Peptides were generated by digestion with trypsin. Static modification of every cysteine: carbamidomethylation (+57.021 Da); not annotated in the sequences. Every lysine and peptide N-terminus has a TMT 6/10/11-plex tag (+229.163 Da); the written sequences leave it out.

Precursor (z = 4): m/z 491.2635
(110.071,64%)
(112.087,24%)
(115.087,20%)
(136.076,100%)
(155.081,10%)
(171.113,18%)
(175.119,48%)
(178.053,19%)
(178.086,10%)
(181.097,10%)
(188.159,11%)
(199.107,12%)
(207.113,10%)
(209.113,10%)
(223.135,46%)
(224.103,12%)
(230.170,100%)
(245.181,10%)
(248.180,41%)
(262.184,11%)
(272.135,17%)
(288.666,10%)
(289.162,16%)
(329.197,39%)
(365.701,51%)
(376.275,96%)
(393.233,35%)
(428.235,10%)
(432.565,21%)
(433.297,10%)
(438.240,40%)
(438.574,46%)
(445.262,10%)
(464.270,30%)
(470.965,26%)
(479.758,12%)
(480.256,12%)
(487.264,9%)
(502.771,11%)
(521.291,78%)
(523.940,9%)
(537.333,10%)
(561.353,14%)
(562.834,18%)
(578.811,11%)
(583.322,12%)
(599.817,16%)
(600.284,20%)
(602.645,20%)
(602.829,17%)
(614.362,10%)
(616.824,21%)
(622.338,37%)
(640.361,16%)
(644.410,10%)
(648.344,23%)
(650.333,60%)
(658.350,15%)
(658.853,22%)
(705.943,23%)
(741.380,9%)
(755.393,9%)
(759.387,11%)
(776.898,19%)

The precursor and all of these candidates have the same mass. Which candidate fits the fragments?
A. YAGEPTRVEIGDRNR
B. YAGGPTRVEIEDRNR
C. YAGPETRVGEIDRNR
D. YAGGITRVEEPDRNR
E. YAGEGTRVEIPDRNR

(A)
b and y ions that find a matching peak: 15 for A, 9 for B, 11 for C, 9 for D and 11 for E.

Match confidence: confident, 99%
Fragment annotation:
- 136.076: imm. Y
- 230.170: whole tag
- 521.291: b3
- 650.333: b4
- 365.701: y6²⁺
- 175.119: y1
- 438.574: y11³⁺+i
- 223.135: y3²⁺
- 438.240: y11³⁺
- 622.338: a4
- 393.233: b1
- 464.270: b2
- 112.087: imm. R-NH3
- 648.344: y11-NH3²⁺
- 616.824: b9²⁺
- 600.284: y5-NH3
- 776.898: y14-NH3²⁺
- 171.113: internal IG
- 272.135: y2-NH3
- 289.162: y2
- 599.817: y10-NH3²⁺
- 199.107: internal PT
- 583.322: internal PTRVE
- 480.256: y8²⁺+i
- 479.758: y8²⁺
- 759.387: b12²⁺
- 502.771: b7²⁺
- 428.235: y3-NH3
- 445.262: y3
- 181.097: internal PT-H2O
- 741.380: y13-NH3²⁺
- 523.940: y14³⁺